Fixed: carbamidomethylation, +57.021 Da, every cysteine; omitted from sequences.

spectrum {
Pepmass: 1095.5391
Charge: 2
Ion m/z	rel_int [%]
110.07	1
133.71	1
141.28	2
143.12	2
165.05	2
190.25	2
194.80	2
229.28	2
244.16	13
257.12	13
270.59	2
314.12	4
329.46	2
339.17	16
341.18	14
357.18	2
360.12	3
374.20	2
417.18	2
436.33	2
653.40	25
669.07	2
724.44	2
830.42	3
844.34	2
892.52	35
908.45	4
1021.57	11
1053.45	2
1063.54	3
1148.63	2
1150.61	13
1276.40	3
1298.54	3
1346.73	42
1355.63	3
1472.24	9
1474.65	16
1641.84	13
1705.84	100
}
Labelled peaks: {"y2 +PK": 244.16, "y6": 653.40, "y7 +A": 724.44, "y9 +PA": 892.52, "y10 +E": 1021.57, "y11 +E": 1150.61, "y13 +PV": 1346.73, "y16 +PS[Formyl]M[Oxidation]": 1705.84, "b3 +EVQ": 357.18, "b7": 844.34, "y16-CH4SO": 1641.84, "y17-H2O++": 908.45, "b3-H2O": 339.17, "parent-CH4SO++": 1063.54, "internal-QQ": 257.12, "internal-PS[Formyl]M[Oxidation]": 360.12}
Putative IDs:
#1 EVQQPS[Formyl]M[Oxidation]PVEEPAAPAQLPK	0.40
Neutral mass: 2189.064 Da

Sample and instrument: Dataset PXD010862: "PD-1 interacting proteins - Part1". The origin of the sample is Mus musculus. The peptides result from digestion with trypsin. The data come from Orbitrap Fusion Lumos. Charge deconvolution was applied to those fragments whose charge was readable.